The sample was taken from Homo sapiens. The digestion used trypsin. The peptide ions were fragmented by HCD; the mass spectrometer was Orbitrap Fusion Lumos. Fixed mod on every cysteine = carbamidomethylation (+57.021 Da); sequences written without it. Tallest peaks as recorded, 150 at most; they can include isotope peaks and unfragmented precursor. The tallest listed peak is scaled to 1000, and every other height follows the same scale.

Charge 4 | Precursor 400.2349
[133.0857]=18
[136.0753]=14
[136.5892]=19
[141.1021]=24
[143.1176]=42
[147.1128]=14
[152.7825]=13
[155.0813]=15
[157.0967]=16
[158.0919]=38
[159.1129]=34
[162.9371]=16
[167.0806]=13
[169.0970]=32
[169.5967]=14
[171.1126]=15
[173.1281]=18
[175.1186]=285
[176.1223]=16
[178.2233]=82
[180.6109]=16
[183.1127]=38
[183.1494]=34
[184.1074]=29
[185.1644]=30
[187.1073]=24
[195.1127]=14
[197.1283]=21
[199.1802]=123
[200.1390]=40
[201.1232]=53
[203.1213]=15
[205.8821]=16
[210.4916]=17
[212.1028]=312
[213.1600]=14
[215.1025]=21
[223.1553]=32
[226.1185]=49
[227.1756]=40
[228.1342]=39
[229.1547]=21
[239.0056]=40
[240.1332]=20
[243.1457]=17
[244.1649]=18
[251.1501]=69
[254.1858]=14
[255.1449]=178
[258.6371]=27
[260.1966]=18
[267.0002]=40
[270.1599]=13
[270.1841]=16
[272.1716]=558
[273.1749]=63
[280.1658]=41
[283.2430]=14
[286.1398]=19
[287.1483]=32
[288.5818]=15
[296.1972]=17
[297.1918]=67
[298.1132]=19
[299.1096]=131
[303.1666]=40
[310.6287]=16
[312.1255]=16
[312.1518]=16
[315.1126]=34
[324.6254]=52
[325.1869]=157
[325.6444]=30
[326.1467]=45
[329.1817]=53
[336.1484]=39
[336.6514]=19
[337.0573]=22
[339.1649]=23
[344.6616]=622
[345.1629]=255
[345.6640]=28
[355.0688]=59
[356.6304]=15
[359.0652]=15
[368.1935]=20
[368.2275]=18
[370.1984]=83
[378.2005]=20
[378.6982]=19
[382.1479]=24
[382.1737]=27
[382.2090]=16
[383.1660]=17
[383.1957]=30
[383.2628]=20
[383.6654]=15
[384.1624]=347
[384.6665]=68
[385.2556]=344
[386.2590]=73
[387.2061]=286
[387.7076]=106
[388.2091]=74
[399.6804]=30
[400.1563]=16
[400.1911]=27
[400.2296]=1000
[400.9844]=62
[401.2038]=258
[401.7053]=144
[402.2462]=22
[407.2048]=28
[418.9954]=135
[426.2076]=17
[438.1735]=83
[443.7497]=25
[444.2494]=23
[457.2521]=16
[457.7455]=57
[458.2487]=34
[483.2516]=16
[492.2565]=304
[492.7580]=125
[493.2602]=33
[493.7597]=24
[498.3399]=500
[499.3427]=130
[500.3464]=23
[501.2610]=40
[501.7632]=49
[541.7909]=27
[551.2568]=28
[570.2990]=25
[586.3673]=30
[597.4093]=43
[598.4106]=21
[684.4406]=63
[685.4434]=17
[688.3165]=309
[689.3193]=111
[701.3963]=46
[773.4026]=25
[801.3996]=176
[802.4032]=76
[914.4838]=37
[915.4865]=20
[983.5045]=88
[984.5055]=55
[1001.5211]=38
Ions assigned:
y1 +R: 175.12
y2 +P: 272.17
y2 2+: 136.59
y3 +I: 385.26
y4 +I: 498.34
y5 +V: 597.41
y6 +S: 684.44
b2 +HL: 251.15
b4 2+ +HQ: 258.64
b5 2+ +G: 287.15
b6 +D: 688.32
b6 2+: 344.66
b7 +I: 801.40
b8 +L: 914.48
b8 2+: 457.75
b9 +S: 1001.52
b9 2+: 501.26
y1-NH3: 158.09
y2-NH3: 255.14
y3-NH3: 368.23
b3-H2O: 370.20
b6-NH3 2+: 336.15
b9-H2O: 983.50
b9-H2O 2+: 492.26
b10-H2O 2+: 541.79
a2: 223.16
a7: 773.40
internal SV-CO: 159.11
internal SV-H2O: 169.10
internal LS-CO: 173.13
internal LS-H2O: 183.11
internal VI-CO: 185.16
internal SV: 187.11
internal IL-CO: 199.18
internal LS: 201.12
internal VI: 213.16
internal IL: 227.18
internal GDI: 286.14
internal HQGD: 438.17
y1 isotope: 176.12
y2 isotope: 273.17
b6-NH3 2+ isotope: 336.65
b6 2+ isotope: 345.16
b6 2+ 2nd isotope: 345.66
y3 isotope: 386.26
b8 2+ isotope: 458.25
b9-H2O 2+ isotope: 492.76
b9-H2O 2+ 2nd isotope: 493.26
b9-H2O 2+ 3rd isotope: 493.76
y4 isotope: 499.34
y4 2nd isotope: 500.35
b9 2+ isotope: 501.76
y5 isotope: 598.41
y6 isotope: 685.44
b6 isotope: 689.32
b7 isotope: 802.40
b8 isotope: 915.49
b9-H2O isotope: 984.51
Candidate: HLHQGDILSVIIPR, very strong
PTMs: none
Calculated monoisotopic mass: 1596.9100 Da
Precursor mass error: +0.3 ppm
Observed mass: 1596.910 Da
Cleavage: one end was not made by the enzyme